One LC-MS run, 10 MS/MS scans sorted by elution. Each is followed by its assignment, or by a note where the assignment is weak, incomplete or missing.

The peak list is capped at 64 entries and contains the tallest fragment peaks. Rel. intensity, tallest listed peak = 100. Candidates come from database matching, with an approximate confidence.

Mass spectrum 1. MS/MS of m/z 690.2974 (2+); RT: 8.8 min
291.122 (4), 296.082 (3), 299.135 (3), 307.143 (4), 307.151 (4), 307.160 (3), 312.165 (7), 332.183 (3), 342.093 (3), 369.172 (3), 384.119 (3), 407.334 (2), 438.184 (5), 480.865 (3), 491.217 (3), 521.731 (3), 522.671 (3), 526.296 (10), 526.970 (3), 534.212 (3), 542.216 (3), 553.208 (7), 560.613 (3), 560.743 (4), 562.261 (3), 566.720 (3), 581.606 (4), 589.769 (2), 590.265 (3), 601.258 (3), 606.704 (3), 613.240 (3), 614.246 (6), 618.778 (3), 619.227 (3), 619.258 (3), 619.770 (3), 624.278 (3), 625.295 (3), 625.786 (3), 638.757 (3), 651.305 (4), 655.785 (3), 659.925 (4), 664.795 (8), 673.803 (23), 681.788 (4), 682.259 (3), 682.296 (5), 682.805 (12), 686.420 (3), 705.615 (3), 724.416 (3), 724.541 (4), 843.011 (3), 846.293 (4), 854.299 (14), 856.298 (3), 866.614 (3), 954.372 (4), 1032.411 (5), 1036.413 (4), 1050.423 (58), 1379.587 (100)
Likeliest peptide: GSGKPVGDEDMC[+57.0215]K - 99%
Precursor mass error: -4.0 ppm; Matched intensity: 54%; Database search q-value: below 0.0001; Stretches of unproven order: G1-G3, P5-V6, G7-D8, C12-K13
Annotated peaks: y(2) 307.143, b(4)-H2O 312.165, y(3) 438.184, b(6) 526.296, y(4) 553.208, y(10)²⁺ 589.769, prec-NH3²⁺ 681.788, y(5) 682.259, prec-NH3²⁺+i 682.296, y(7) 854.299, y(9)-H2O 1032.411, y(9) 1050.423, prec 1379.587

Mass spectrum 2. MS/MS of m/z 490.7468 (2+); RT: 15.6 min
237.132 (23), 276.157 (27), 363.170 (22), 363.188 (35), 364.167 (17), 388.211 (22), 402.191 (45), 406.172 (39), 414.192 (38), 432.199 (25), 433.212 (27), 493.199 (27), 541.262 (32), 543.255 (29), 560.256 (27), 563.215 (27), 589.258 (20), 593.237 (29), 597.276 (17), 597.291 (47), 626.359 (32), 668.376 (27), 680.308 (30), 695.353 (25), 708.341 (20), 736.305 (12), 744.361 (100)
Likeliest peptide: VHFFSSEK - 95%
Precursor mass error: +2.8 ppm; Matched intensity: 28%; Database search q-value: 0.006; Stretches of unproven order: V1-H2, F4-S5, E7-K8
Annotated peaks: y(2) 276.157, y(3) 363.188, y(6)-NH3²⁺ 364.167, y(5) 597.291, y(6) 744.361

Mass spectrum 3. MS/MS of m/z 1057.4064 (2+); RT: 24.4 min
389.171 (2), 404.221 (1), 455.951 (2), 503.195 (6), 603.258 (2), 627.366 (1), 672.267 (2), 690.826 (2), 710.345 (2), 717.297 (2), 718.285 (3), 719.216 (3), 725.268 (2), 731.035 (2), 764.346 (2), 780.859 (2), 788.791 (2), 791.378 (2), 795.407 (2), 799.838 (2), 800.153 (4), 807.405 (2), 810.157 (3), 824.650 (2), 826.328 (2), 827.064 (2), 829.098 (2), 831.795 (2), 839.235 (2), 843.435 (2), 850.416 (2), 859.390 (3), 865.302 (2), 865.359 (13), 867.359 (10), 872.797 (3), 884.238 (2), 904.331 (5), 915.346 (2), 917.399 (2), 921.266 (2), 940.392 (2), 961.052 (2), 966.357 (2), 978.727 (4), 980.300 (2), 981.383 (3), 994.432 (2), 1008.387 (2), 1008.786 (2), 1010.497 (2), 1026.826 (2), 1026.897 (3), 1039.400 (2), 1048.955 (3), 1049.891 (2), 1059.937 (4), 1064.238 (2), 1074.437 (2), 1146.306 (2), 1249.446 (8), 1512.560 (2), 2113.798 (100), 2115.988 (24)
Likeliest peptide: LC[+57.0215]NDVDEC[+57.0215]QDPGM[+15.9949]C[+57.0215]GTAR - 90%
Precursor mass error: +0.6 ppm; Matched intensity: 46%; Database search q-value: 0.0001; Stretches of unproven order: L1-D4, E7-D10, P11-C14, G15-R18
Annotated peaks: y(4) 404.221, b(4) 503.195, b(6) 717.297, y(8) 865.359, b(10) 1249.446, y(13) 1512.560, prec 2113.798

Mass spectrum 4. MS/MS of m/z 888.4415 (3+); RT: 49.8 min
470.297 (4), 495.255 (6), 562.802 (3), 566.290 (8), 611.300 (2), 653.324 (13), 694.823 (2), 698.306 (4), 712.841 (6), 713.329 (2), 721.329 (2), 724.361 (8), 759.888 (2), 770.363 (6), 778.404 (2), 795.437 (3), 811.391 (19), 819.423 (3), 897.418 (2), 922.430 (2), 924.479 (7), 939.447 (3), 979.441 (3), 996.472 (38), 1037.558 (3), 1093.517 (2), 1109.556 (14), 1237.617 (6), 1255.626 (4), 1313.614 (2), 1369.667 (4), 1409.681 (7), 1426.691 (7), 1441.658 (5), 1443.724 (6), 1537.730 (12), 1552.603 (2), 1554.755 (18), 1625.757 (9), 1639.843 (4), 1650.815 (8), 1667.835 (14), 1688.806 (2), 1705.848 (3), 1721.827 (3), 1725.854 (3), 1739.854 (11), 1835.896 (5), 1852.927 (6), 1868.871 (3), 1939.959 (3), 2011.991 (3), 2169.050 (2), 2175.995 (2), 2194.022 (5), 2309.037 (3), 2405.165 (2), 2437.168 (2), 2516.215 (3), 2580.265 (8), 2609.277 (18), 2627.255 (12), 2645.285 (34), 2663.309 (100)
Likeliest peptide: LLKDPNNELSMNGQLGQSASAGYQK - 99%
Precursor mass error: +0.2 ppm; Matched intensity: 73%; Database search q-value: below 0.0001; Stretches of unproven order: P5-N7, G22-K25
Annotated peaks: b(4) 470.297, y(4) 495.255, b(10)²⁺ 562.802, y(5) 566.290, y(6) 653.324, y(7) 724.361, y(15)²⁺ 770.363, b(7)-NH3 778.404, b(7) 795.437, y(8) 811.391, y(9)-NH3 922.430, b(8) 924.479, y(9) 939.447, y(10)-NH3 979.441, y(10) 996.472, b(9) 1037.558, y(11) 1109.556, y(12) 1237.617, b(11) 1255.626, b(12) 1369.667, b(13)-NH3 1409.681, b(13) 1426.691, b(14)-NH3 1537.730, b(14) 1554.755, a(15) 1639.843, b(15)-NH3 1650.815, b(15) 1667.835, y(17)-H2O 1721.827, y(17) 1739.854, b(17)-NH3 1835.896, b(17) 1852.927, y(18) 1868.871, b(18) 1939.959, b(21) 2169.050, y(21)-H2O 2175.995, y(21) 2194.022, y(22) 2309.037, y(23) 2437.168, prec 2663.309

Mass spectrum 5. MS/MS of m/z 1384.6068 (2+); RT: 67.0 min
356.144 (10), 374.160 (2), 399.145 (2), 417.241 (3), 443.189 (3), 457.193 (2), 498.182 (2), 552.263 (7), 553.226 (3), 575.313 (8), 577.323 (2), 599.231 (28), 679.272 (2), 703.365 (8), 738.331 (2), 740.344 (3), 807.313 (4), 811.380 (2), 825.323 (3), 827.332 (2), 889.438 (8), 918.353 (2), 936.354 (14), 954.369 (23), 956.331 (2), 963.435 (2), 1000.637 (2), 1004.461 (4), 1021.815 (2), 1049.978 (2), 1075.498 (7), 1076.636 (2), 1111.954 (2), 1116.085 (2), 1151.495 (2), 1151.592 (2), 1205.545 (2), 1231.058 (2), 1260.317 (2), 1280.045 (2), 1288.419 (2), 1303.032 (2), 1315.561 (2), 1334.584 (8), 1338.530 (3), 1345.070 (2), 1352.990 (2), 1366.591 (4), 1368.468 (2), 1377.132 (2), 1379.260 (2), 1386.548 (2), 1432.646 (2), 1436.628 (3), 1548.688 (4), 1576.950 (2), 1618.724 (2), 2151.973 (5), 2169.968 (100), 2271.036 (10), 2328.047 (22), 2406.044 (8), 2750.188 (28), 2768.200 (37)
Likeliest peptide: [-17.0265]-QAEEGTPEEPVADVEEADGEQGTLER - 99%
Precursor mass error: +1.7 ppm; Matched intensity: 72%; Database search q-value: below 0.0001; Stretches of unproven order: Q1-E4, P7-E8, P10-V11, A12-D13, V14-E16, G19-E20, G22-T23, L24-R26
Annotated peaks: internal PEE 356.144, y(3) 417.241, internal TPEE 457.193, b(5) 498.182, internal PEEPV 552.263, y(5) 575.313, b(6) 599.231, y(6) 703.365, b(8)-H2O 807.313, b(8) 825.323, y(8) 889.438, b(9)-H2O 936.354, b(9) 954.369, y(18)-H2O²⁺ 963.435, y(9) 1004.461, y(10) 1075.498, y(12)-H2O 1315.561, y(13) 1432.646, y(15) 1618.724, y(20)-H2O 2151.973, y(20) 2169.968, y(21) 2271.036, y(22) 2328.047, prec 2768.200

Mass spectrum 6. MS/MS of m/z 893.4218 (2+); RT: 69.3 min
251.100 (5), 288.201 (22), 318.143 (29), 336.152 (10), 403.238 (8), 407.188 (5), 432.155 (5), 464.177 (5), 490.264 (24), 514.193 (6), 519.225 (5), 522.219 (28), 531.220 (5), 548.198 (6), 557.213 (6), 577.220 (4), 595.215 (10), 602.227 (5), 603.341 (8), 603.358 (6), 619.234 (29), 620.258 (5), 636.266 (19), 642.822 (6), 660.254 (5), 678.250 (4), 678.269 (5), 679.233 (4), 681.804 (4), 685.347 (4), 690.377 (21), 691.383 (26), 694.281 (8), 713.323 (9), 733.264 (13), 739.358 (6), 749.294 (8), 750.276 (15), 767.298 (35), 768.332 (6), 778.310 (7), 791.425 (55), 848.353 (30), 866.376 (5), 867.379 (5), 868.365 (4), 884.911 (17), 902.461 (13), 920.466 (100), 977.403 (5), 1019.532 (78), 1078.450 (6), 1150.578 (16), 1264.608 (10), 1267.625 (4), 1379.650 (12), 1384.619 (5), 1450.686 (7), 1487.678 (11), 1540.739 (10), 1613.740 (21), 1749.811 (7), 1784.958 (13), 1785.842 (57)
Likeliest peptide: ATYADNMVETSLSDIR - 99%
Precursor mass error: +2.2 ppm; Matched intensity: 70%; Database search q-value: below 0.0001; Stretches of unproven order: A1-T2, I15-R16
Annotated peaks: y(2) 288.201, b(3)-H2O 318.143, b(3) 336.152, y(3) 403.238, b(4) 407.188, internal ADNM 432.155, internal YADN 464.177, y(4) 490.264, b(5) 522.219, y(5) 603.341, b(6)-NH3 619.234, b(6) 636.266, y(12)-NH3²⁺ 681.804, y(6) 690.377, b(7)-H2O 749.294, b(7)-NH3 750.276, b(7) 767.298, y(7) 791.425, b(8)-H2O 848.353, b(8) 866.376, b(8)+i 867.379, prec-NH3²⁺ 884.911, y(8)-H2O 902.461, y(8) 920.466, b(9)-H2O 977.403, y(9) 1019.532, b(10)-H2O 1078.450, y(10) 1150.578, y(11) 1264.608, y(12) 1379.650, y(13) 1450.686, y(14) 1613.740

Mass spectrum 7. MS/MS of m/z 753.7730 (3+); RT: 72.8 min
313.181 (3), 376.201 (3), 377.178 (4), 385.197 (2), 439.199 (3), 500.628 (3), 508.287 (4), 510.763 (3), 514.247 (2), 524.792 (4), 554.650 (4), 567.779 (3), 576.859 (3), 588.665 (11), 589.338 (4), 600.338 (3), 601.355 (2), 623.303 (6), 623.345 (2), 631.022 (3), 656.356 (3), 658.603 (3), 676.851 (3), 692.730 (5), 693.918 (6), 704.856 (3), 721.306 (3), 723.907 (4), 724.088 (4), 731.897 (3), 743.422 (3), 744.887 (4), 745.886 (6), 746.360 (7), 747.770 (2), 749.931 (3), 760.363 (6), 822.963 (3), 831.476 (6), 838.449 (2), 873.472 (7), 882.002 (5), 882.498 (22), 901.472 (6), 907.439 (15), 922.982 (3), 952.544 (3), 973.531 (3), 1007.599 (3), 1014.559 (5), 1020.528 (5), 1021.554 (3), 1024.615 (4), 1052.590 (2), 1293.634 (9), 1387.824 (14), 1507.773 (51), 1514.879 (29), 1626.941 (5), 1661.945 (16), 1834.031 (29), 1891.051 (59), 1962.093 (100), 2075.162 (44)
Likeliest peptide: ALLAGATFQYAKPLLAAEVRR - 99%
Precursor mass error: +3.2 ppm; Matched intensity: 55%; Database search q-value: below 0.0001; Stretches of unproven order: A1-L2, Y10-A11, P13-R21
Annotated peaks: internal TFQ 377.178, internal FQY 439.199, y(10)²⁺ 576.859, y(12)²⁺ 693.918, prec-H2O³⁺ 747.770, y(14)-NH3²⁺ 822.963, y(14)²⁺ 831.476, b(9) 873.472, y(15)²⁺ 882.002, y(9)-NH3 1007.599, y(9) 1024.615, y(13) 1514.879, y(14) 1661.945, y(16) 1834.031, y(17) 1891.051, y(18) 1962.093, y(19) 2075.162

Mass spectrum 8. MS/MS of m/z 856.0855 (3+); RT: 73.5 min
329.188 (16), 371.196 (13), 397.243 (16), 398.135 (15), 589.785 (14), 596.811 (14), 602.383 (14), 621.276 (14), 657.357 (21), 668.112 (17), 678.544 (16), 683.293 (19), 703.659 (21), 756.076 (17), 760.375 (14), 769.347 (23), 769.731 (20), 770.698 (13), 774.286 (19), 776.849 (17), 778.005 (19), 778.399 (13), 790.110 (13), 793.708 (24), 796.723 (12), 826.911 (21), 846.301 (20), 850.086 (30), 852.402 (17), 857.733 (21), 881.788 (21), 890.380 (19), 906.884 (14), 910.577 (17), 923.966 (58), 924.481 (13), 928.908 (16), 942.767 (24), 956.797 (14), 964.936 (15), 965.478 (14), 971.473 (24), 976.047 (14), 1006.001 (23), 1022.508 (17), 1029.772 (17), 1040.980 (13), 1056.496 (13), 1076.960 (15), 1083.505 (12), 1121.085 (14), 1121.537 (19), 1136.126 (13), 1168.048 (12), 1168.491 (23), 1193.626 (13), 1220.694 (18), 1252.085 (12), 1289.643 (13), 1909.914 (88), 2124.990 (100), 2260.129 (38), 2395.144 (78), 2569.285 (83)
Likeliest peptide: AVASLNTPLFPVDPSKDPM[+15.9949]EFM[+15.9949]K - 90%
Precursor mass error: -5.8 ppm; Matched intensity: 22%; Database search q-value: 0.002; Stretches of unproven order: A1-S4, P8-F10, P11-D13, P14-K23
Annotated peaks: b(4) 329.188, y(10)²⁺ 621.276, b(7) 657.357, y(13)²⁺ 776.849, prec-H2O³⁺ 850.086, y(17)²⁺ 1006.001, y(16) 1909.914, y(18) 2124.990

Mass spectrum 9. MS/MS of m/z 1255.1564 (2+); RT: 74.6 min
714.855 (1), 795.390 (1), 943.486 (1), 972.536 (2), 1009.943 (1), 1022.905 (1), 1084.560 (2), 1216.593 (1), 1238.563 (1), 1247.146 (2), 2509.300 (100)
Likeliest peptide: HNALTLSAFQVNPGSPITINTEGK - 60%
Annotated peaks: y(9) 972.536, prec 2509.300

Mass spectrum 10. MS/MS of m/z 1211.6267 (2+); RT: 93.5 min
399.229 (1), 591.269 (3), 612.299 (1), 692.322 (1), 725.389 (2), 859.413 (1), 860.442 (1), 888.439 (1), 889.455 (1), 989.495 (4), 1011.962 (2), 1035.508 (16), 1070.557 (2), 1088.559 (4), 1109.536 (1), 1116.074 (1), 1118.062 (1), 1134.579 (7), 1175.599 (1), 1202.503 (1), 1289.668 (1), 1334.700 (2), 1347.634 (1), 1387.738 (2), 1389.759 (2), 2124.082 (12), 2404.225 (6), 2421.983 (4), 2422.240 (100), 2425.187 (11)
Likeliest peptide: GLQPDTLYTVSLVPVFTETEGR - 99%
Precursor mass error: -1.6 ppm; Matched intensity: 82%; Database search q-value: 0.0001; Stretches of unproven order: G1-Q3, P4-T6, P14-F16, E18-R22
Annotated peaks: y(5) 591.269, b(6) 612.299, y(6) 692.322, b(7) 725.389, b(8) 888.439, b(9) 989.495, y(9) 1035.508, b(10)-H2O 1070.557, b(10) 1088.559, y(20)-NH3²⁺ 1118.062, y(10) 1134.579, b(11) 1175.599, y(12) 1334.700, b(13) 1387.738, y(19) 2124.082, prec 2422.240

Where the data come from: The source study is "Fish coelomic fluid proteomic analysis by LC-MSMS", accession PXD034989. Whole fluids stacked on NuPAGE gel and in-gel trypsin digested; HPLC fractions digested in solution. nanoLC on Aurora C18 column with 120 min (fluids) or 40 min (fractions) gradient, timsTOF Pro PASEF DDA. The proteins had been digested by trypsin. MS instrument: timsTOF Pro.